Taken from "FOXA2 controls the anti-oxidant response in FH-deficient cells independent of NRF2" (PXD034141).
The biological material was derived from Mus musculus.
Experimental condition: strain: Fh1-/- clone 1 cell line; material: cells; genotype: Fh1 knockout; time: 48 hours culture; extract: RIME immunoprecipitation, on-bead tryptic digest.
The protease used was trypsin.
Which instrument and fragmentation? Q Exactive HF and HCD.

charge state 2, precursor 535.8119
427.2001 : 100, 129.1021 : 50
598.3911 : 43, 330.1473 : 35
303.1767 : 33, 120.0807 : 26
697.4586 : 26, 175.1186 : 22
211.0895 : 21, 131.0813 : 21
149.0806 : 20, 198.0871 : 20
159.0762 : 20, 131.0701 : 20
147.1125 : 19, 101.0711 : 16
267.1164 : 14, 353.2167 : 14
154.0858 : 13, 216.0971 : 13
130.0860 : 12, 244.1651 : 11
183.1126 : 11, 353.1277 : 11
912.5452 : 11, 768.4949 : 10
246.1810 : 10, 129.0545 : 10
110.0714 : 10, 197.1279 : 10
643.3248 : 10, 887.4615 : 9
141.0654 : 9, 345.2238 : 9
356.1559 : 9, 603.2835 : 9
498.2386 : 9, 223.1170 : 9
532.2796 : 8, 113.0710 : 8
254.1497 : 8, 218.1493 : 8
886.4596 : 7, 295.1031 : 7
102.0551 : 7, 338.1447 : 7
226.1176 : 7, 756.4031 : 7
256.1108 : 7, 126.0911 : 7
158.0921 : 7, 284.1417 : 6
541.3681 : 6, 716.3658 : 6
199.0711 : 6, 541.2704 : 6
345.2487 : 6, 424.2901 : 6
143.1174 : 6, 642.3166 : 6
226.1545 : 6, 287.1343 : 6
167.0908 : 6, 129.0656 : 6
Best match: GTGSAVGPVVVK, 99%
PTMs: none
Protein match: Fos-related antigen 2 (Fosl2, P47930)
Protein positions: 211-222
Observed mass: 1069.609 Da
Residues whose order the peaks leave open: G1-T2, P8-V9
Ion assignments: y1-H2O = 129.1021, y1-NH3 = 130.0860, a2 = 131.0813, b2-H2O = 141.0654, y1 = 147.1125, b2 = 159.0762, b3-H2O = 198.0871, b3 = 216.0971, y2 = 246.1810, internal-VGP = 254.1497, y3 = 345.2487, internal-VGPV = 353.2167, b5-H2O = 356.1559, y5 = 541.3681, y6 = 598.3911, y7 = 697.4586, y8 = 768.4949, y10 = 912.5452